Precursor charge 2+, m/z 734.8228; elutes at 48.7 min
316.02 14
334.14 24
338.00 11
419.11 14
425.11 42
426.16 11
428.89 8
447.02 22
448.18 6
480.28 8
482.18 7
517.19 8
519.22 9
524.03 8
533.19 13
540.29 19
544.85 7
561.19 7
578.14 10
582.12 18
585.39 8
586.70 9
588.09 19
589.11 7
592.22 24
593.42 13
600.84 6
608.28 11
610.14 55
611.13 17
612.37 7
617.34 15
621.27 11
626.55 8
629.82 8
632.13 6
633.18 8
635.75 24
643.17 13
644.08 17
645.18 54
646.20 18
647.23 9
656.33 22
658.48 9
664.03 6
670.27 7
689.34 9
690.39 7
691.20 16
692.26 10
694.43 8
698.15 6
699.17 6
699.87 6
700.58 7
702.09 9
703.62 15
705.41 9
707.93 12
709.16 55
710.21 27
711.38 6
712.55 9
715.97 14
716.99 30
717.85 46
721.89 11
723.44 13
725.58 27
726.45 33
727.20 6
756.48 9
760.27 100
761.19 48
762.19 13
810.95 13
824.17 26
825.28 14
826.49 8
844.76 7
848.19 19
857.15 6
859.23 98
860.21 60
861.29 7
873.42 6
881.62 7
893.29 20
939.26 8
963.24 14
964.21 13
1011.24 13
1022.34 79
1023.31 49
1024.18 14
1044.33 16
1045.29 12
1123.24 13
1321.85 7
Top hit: MSDLYVDGYSYR [secure, 99%]
PTMs: none | Formula: C65H93N15O22S | Error: -2.0 ppm | Share of listed intensity explained: 55% | Bonds covered: 8 of 11 | Observed mass: 1467.631 Da
Annotated peaks: 316.02 = b3-H2O | 334.14 = b3 | 338.00 = y2 | 419.11 = a4 | 425.11 = y3 | 426.16 = y3 isotope | 447.02 = b4 | 448.18 = b4 isotope | 582.12 = a5 | 588.09 = y4 | 589.11 = y4 isotope | 592.22 = b5-H2O | 610.14 = b5 | 611.13 = b5 isotope | 645.18 = y5 | 646.20 = y5 isotope | 691.20 = b6-H2O | 709.16 = b6 | 710.21 = b6 isotope | 725.58 = precursor-H2O++ | 760.27 = y6 | 761.19 = y6 isotope | 824.17 = b7 | 825.28 = b7 isotope | 859.23 = y7 | 860.21 = y7 isotope | 1022.34 = y8 | 1023.31 = y8 isotope | 1044.33 = b9 | 1045.29 = b9 isotope

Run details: Digested with trypsin. Note that fragmentation was by CID. Low-resolution MS/MS; allow 0.5 m/z on fragment masses.